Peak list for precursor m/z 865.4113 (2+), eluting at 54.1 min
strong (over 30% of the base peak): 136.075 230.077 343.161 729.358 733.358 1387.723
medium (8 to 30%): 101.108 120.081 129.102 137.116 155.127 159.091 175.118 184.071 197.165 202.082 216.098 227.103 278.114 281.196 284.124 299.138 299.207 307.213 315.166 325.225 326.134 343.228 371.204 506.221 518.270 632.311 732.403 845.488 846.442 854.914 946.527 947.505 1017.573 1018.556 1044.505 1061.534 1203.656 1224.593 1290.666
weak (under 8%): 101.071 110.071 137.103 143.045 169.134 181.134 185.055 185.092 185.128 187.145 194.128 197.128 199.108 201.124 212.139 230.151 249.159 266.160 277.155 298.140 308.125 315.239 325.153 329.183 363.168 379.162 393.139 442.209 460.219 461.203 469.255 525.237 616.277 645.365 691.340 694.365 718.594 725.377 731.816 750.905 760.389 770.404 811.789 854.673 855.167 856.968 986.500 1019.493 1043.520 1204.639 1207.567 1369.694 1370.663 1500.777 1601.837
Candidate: NDLYYNTITNFSEK[Label:13C(6)15N(2)] (99%)
Modified residues: a heavy SILAC label on K14 | Chemical formula: C71[13C]6H112N16[15N]2O27 | Monoisotopic mass: 1728.8086 Da | Explained intensity: 45% | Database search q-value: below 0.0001 | Organism: Homo sapiens | Precursor neutral mass: 1728.808 Da | Stretches of unproven order: N1-D2, N6-T7, S12-E13
Ions assigned: y1 = 155.127, y3 = 371.204, y4 = 518.270, y5 = 632.311, y6 = 733.358, y7 = 846.442, y9 = 1061.534, y10 = 1224.593, b2 = 230.077, b3 = 343.161, b4 = 506.221, y1-H2O = 137.116, y2-H2O = 266.160, y9-H2O = 1043.520, y9-NH3 = 1044.505, y10-NH3 = 1207.567, b3-H2O = 325.153, b3-NH3 = 326.134, a2 = 202.082, a3 = 315.166, internal NT = 216.098, internal LY-CO = 249.159, internal LY = 277.155, internal YN = 278.114, internal NTI = 329.183, internal TNF = 363.168, internal YNT = 379.162, imm. F = 120.081, imm. Y = 136.075

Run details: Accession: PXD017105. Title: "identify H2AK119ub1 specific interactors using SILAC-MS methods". Source species: Homo sapiens. Experimental condition: strain: HEK293T; material: nuclear extract pull-down; extract: mononucleosome pull-down, in-gel digest; bait: H2AK119ub1 mononucleosome and unmodified H2A mononucleosome mixed. Digest: trypsin. For these measurements the instrument was Q Exactive and fragmentation was done by HCD.